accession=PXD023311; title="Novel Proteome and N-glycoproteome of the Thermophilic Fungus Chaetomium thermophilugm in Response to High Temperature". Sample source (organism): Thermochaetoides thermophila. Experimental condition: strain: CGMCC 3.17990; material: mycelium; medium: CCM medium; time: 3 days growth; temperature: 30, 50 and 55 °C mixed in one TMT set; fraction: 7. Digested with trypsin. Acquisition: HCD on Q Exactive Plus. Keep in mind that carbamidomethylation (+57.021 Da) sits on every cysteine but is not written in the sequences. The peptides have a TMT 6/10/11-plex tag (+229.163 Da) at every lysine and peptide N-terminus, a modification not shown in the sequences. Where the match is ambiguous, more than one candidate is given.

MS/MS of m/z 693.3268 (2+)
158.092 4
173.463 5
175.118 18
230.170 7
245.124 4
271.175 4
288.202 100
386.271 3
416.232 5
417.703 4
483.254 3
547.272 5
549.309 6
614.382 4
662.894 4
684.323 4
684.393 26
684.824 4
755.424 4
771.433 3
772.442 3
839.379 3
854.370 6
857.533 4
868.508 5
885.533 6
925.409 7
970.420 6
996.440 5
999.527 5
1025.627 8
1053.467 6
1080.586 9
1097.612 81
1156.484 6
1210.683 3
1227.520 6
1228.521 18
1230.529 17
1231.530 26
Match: GEMFCAAGASR (near certain, 99%)
Chemical formula: C54[13C]4H93N16[15N]O18S2
Bond coverage: 7 of 10
From protein: Putative antiviral protein (CTHT_0001720, G0RZ51)
Species: Chaetomium thermophilum
Observed mass: 1384.639 Da
Order taken from the database: G1-E2, F4-C5, A9-S10
Peak identities: y1 (175.118), y8 (839.379), y9 (970.420), b2 (416.232), b3 (547.272), b5 (854.370), b6 (925.409), b7 (996.440), b8 (1053.467), y1-NH3 (158.092), y2-NH3 (245.124), prec-H2O++ (684.323), intact tag (230.170), prec-H2O++ 13C (684.824)
Likely interfering peptide: RVESALPDLR (2+), giving y2 (288.202), b3 (614.382), y7 (771.433), b6 (885.533), b8 (1097.612)